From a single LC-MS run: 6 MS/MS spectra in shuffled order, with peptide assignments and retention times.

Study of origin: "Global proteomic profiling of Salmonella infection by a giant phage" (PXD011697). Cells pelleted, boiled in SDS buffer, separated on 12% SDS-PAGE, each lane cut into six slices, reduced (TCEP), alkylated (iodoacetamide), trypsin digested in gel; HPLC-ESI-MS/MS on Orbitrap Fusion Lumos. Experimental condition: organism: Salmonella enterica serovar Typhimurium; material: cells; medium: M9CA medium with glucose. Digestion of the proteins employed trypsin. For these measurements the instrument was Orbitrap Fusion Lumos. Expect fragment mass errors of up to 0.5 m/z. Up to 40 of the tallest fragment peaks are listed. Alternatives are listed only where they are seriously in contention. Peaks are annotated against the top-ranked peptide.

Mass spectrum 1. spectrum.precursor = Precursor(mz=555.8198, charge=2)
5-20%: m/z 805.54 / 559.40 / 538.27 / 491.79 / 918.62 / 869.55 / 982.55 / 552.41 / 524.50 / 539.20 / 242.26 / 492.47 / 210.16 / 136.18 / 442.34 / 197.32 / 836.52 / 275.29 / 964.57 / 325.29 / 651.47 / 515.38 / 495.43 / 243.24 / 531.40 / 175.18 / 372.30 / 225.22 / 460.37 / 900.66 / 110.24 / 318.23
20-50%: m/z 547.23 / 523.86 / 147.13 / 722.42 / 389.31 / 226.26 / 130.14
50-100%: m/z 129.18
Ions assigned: 147.13 -> y1; 275.29 -> y2; 552.41 -> y4; 651.47 -> y5; 869.55 -> y7; 982.55 -> y8; 491.79 -> y8++; 242.26 -> b2; 460.37 -> b4; 559.40 -> b5; 836.52 -> b7; 964.57 -> b8; 129.18 -> y1-H2O; 225.22 -> b2-NH3; 442.34 -> b4-H2O; 531.40 -> a5; 389.31 -> b3 or y3; 722.42 -> b6 or y6; 547.23 -> precursor-H2O++; 136.18 -> immonium Y
Top candidate: KLM(ox)AVYNKK
Probability correct: 0.99
Retention time: 31.8 min

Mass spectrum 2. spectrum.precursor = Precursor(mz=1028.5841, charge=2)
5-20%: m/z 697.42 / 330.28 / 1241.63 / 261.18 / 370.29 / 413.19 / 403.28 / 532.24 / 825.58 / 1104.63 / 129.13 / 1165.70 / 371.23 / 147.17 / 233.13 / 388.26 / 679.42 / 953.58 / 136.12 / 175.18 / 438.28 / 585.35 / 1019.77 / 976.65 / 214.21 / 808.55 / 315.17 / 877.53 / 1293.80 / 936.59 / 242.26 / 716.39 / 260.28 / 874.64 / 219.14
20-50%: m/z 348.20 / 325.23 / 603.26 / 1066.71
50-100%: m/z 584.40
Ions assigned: 147.17 -> y1; 260.28 -> y2; 388.26 -> y3; 584.40 -> y5; 697.42 -> y6; 825.58 -> y7; 953.58 -> y8; 1066.71 -> y9; 1165.70 -> y10; 1293.80 -> y11; 261.18 -> b2; 348.20 -> b3; 129.13 -> y1-H2O; 242.26 -> y2-H2O; 370.29 -> y3-H2O; 679.42 -> y6-H2O; 808.55 -> y7-NH3; 936.59 -> y8-NH3; 330.28 -> b3-H2O; 874.64 -> b8-NH3; 233.13 -> a2; 1019.77 -> precursor-H2O++; 585.35 -> y5 isotope
Top candidate: LFSMVNAQVLQQLPVQIK
Probability correct: 0.99
Retention time: 97.1 min

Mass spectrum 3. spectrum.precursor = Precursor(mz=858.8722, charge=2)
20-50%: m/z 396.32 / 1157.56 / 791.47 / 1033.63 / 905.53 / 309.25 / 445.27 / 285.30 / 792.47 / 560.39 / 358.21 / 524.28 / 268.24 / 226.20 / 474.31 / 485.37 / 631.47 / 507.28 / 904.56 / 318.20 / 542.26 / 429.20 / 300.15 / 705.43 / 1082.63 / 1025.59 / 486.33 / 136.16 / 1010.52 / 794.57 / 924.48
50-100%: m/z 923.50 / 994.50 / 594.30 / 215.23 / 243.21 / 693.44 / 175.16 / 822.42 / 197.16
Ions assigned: 175.16 -> y1; 507.28 -> y4; 594.30 -> y5; 693.44 -> y6; 822.42 -> y7; 923.50 -> y8; 994.50 -> y9; 1157.56 -> y10; 243.21 -> b2; 358.21 -> b3; 445.27 -> b4; 560.39 -> b5; 542.26 -> b5-H2O; 705.43 -> b6-H2O; 215.23 -> a2; 136.16 -> immonium Y; 924.48 -> y8 isotope
Top candidate: IEDSDYATEVSNMSR
Probability correct: 0.99
Retention time: 57.4 min

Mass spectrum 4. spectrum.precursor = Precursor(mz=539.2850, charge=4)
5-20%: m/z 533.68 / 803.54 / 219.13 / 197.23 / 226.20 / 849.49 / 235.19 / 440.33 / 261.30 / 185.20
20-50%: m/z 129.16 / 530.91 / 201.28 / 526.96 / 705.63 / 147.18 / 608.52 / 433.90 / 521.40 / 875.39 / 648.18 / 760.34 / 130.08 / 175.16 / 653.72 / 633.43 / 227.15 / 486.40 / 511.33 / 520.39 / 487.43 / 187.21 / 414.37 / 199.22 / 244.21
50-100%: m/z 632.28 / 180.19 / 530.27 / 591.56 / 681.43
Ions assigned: 147.18 -> y1; 414.37 -> y4; 433.90 -> y8++; 526.96 -> y10++; 591.56 -> y11++; 648.18 -> y12++; 705.63 -> y13++; 608.52 -> y17+++; 681.43 -> y19+++; 261.30 -> b2; 129.16 -> y1-H2O; 849.49 -> y8-NH3; 632.28 -> y18+++ or b18+++
Top candidate: IM(ox)AGLDKDIEGEARPQPGIK
Probability correct: 0.99
Retention time: 52.6 min

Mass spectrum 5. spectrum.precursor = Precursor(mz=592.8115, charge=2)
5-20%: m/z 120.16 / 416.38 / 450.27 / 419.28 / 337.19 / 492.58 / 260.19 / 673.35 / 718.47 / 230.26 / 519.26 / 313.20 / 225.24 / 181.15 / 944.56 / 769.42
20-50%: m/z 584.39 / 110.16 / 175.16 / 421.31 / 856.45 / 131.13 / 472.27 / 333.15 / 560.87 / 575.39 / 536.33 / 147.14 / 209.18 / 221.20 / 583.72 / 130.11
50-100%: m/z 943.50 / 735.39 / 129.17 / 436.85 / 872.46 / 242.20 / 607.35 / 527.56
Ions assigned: 175.16 -> y1; 421.31 -> y3; 536.33 -> y4; 607.35 -> y5; 735.39 -> y6; 872.46 -> y7; 436.85 -> y7++; 943.50 -> y8; 472.27 -> y8++; 242.20 -> b2; 313.20 -> b3; 450.27 -> b4; 519.26 -> y4-NH3; 718.47 -> y6-NH3; 225.24 -> b2-NH3; 583.72 -> precursor-H2O++; 110.16 -> immonium H; 120.16 -> immonium F; 944.56 -> y8 isotope
Top candidate: LQAHQADFVR
Probability correct: 0.99
Retention time: 38.1 min

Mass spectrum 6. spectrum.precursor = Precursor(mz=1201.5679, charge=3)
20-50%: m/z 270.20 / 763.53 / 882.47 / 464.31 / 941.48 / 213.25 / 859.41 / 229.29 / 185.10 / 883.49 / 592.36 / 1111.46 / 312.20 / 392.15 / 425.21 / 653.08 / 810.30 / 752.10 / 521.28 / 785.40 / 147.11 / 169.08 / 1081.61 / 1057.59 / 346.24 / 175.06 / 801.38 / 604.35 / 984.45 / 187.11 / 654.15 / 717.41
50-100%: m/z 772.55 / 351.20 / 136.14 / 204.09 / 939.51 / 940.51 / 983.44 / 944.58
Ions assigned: 147.11 -> y1; 204.09 -> y2; 351.20 -> y3; 464.31 -> y4; 592.36 -> y5; 983.44 -> y8; 1111.46 -> y9; 772.55 -> y13++; 392.15 -> b3; 521.28 -> b4; 882.47 -> b7; 752.10 -> b13++; 801.38 -> b14++; 187.11 -> y2-NH3; 604.35 -> b5-H2O; 717.41 -> b6-H2O; 136.14 -> immonium Y; 984.45 -> y8 isotope
Top candidate: LDYETLM(ox)AALLHDVIEDTPATYQDM(ox)EQLFGK
Probability correct: 0.99
Retention time: 115.4 min